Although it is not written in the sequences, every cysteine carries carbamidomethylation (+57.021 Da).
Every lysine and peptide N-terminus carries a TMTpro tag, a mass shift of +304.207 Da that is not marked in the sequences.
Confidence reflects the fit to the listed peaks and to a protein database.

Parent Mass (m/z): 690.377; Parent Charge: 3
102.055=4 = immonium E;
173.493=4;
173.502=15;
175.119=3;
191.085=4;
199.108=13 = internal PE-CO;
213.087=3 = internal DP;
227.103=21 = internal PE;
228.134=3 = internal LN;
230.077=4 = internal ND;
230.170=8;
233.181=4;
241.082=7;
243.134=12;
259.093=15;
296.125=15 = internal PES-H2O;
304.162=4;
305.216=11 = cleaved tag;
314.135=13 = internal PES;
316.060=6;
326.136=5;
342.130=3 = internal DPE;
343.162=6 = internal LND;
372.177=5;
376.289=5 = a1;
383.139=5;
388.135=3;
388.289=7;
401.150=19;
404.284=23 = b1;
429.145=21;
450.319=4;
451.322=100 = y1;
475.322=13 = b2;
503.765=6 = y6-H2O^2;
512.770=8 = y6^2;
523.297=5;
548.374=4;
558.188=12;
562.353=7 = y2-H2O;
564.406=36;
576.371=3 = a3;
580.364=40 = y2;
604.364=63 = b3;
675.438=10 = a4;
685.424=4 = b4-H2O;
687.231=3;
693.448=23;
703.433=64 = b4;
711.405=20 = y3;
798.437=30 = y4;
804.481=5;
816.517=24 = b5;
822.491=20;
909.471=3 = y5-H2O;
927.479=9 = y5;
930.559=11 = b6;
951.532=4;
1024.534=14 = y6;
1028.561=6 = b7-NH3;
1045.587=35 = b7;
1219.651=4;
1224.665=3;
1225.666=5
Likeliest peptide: VAEVLNDPESMEK [confident, 99%]
Modified residues: only the fixed ones
Formula: C77[13C]14H151N17[15N]4O30S
Intensity explained: 69%
Observed mass: 2068.109 Da
Order not fixed by the main ion series: none

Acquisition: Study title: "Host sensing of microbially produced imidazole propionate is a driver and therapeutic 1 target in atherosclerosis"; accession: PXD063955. Source organism: Mus musculus. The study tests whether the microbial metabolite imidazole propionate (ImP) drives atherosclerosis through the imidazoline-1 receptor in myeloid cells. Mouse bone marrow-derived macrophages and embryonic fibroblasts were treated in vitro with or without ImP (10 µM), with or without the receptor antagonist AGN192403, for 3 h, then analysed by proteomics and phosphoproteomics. Digestion was done with trypsin. MS2 spectra: HCD, acquired on Orbitrap Fusion.